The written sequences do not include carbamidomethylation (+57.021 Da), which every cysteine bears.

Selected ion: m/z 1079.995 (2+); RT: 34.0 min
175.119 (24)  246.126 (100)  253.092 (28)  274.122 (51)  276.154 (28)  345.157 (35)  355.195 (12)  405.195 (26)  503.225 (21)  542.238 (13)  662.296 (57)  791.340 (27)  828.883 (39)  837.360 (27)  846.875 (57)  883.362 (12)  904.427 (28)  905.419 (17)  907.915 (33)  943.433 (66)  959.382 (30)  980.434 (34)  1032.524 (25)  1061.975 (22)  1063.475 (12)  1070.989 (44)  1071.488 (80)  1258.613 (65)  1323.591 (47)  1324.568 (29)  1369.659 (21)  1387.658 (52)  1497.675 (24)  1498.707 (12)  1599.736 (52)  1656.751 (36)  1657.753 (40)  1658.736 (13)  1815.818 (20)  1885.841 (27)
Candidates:
1. CIAGTGPDEPEKLEGAEEEK 99%
Modifications: only the fixed ones | Molecular formula: C89H143N23O37S | Theoretical neutral mass: 2157.9736 Da | Matched intensity: 73% | Species: Homo sapiens | Measured neutral mass: 2157.975 Da | Order taken from the database: C1-I2, G4-T5, P7-D8, P10-E11, G15-E17, E19-K20
Fragment matches: 246.13 = a2, 274.12 = b2, 276.15 = y2, 345.16 = b3, 355.20 = PEK internal, 405.20 = y3, 503.23 = b5, 542.24 = b6-H2O, 662.30 = y6, 791.34 = y7, 828.88 = y15 2+, 883.36 = b9-H2O, 904.43 = y8, 907.92 = y17 2+, 943.43 = y18 2+, 1032.52 = y9, 1070.99 = parent-H2O 2+, 1071.49 = parent-NH3 2+, 1258.61 = y11, 1369.66 = y12-H2O, 1387.66 = y12, 1497.68 = b14, 1599.74 = y14, 1656.75 = y15, 1657.75 = y15 isotope, 1885.84 = y18

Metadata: The origin of the sample is Homo sapiens. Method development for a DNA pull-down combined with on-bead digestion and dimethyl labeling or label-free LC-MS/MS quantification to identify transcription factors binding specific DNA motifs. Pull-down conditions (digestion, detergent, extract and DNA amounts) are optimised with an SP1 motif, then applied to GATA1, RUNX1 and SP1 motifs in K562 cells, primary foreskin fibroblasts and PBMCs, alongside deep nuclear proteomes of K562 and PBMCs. Sample conditions: strain: K562; treatment: none (nuclear proteome); extract: nuclear extract, FASP digest; method: label-free, SAX fractionation; fraction: SAX pH 3. For these spectra the fragmentation method was HCD.